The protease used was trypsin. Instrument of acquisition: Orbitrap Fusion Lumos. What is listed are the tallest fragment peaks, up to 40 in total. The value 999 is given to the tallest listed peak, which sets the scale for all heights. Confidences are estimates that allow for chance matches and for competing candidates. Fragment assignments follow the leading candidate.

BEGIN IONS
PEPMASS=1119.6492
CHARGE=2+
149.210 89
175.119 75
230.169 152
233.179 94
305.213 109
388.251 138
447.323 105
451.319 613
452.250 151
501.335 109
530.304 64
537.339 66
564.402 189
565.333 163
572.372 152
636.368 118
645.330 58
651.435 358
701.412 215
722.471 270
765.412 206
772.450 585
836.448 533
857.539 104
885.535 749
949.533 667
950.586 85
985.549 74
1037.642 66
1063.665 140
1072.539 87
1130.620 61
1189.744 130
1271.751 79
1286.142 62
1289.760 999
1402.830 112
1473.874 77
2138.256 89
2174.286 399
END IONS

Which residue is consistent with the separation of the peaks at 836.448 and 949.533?
Spacing 113.085 -> leucine or isoleucine (L/I), residue mass 113.084.

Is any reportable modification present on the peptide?
Yes, this peptide carries a TMTpro tag on the N-terminus, oxidation on M1, succinylation on K10 and a TMTpro tag on K14.

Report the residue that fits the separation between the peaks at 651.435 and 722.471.
The spacing of 71.036 matches alanine (A), whose residue mass is 71.037.

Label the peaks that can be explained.
ion	m/z
y8	1289.760
b6-CH4SO	885.535
b6	949.533
y1	451.319
b5-CH4SO	772.450
b5	836.448
y3	651.435
y4	722.471
b4-CH4SO	701.412
b4	765.412
y2	564.402
b2	565.333
b3-CH4SO	572.372
b1	452.250
y6	1063.665
b3	636.368
whole tag	305.213
b2-CH4SO	501.335
y5	950.586
y8-H2O	1271.751
y10	1473.874
a2	537.339

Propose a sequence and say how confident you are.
{"(tmtpro)-M(ox)IAEAIPELK(succ)ASIK(tmtpro)": 0.90}

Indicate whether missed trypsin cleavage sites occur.
Missed sites: 0.

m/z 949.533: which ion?
For m/z 949.533, the assignment is b6: the first 6 residues (MIAEAI), charge 1+.

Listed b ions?
b1, b2, b3, b4, b5 and b6.

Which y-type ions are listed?
y1, y2, y3, y4, y5, y6, y8 and y10.